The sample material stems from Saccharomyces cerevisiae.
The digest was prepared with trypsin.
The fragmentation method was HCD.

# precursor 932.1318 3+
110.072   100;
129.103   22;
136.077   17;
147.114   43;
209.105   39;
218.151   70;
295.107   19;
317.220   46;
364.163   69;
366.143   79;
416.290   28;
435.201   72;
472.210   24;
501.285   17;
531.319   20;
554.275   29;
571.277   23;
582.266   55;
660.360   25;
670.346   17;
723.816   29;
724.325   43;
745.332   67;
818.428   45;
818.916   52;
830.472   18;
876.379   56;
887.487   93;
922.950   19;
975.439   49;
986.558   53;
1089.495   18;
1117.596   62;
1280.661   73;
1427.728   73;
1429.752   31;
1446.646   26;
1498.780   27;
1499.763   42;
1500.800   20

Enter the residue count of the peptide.
Residues: 25.

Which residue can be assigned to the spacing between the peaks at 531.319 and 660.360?
The distance between the peaks is 129.041, which fits the residue mass of glutamate (E), 129.043.

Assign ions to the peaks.
mz,ion
147.11,y1 +K
218.15,y2 +A
317.22,y3 +V
416.29,y4 +V
531.32,y5 +D
660.36,y6 +E
830.47,y8 +GI
887.49,y9 +G
986.56,y10 +V
1117.60,y11 +M
1280.66,y12 +Y
1427.73,y13 +F
1498.78,y14 +A
818.43,y15²⁺ +H
129.10,y1-H2O
922.95,y17-NH3²⁺
571.28,b10-H2O²⁺
209.11,int. HA
364.16,int. PEH
435.20,int. PEHA
582.27,int. PEHAF
745.33,int. PEHAFY
110.07,imm(H)
136.08,imm(Y)

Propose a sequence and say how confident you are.
#1 LEGKYDNIPEHAFYMVGGIEDVVAK: near certain, 99%

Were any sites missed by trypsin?
1 left uncut: after K4.

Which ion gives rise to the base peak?
Ion: imm(H). m/z: 110.072. Corresponds to the immonium ion of histidine.